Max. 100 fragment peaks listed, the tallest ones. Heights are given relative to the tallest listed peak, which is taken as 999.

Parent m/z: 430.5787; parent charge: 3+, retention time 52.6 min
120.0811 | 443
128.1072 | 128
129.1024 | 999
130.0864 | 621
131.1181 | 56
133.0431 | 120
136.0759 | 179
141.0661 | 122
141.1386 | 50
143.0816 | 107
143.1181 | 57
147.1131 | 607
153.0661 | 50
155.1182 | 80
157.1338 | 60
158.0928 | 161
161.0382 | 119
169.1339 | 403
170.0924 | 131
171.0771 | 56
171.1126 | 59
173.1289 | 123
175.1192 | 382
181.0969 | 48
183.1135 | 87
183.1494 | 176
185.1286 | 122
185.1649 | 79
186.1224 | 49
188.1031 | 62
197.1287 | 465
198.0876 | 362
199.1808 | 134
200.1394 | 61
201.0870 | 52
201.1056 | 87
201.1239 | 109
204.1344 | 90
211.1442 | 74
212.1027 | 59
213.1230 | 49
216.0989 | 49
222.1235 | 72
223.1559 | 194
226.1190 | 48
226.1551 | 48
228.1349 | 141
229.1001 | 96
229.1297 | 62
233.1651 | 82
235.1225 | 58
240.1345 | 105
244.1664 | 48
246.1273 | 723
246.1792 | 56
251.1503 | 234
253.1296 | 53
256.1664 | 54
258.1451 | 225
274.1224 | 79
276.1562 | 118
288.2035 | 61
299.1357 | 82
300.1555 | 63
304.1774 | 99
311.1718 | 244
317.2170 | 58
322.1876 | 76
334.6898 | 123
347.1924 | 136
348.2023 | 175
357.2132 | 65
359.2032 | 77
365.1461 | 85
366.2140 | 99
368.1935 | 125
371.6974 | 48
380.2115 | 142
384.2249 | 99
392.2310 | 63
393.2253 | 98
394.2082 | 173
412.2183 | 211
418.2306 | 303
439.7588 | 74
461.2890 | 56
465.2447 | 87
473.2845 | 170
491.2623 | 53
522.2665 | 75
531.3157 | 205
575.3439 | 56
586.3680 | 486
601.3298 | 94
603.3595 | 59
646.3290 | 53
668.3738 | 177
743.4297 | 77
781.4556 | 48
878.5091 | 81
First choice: [Delta:H(2)C(2)]-LGNTPLHIAAEK
Certainty: strong, 85%
Other possibilities: anything else (very weak, 15%)
PTMs: an acetaldehyde adduct on the N-terminus; Bond coverage: 10 of 11; Organism: Treponema denticola; Neutral mass: 1288.714 Da; Residues whose order the peaks leave open: L1-G2
Fragment annotation: y1 +K (147.1131) | y2 +E (276.1562) | y3 +A (347.1924) | y4 +A (418.2306) | y5 +I (531.3157) | y6 +H (668.3738) | y6 2+ (334.6898) | y7 +L (781.4556) | y8 +P (878.5091) | y8 2+ (439.7588) | b2 +[Delta:H(2)C(2)]-LG (197.1287) | b3 +N (311.1718) | b4 +T (412.2183) | b7 2+ +PLH (380.2115) | y1-H2O (129.1024) | y1-NH3 (130.0864) | y2-H2O (258.1451) | y4-NH3 2+ (201.1056) | b4-H2O (394.2082) | b5-H2O (491.2623) | b7-NH3 2+ (371.6974) | a2 (169.1339) | a4 (384.2249) | int(IAA) (256.1664) | int(HIA) (322.1876) | int(PLH) (348.2023) | int(HIAA) (393.2253) | int(PLHI) (461.2890) | int(PLHIAA) (603.3595)

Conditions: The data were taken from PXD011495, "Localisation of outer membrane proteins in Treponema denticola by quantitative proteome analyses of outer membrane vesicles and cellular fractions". Biological source: Treponema denticola ATCC 35405. Sample details: strain: ATCC 35405. enzyme=trypsin. Mass spectrometer Q Exactive, fragmentation HCD.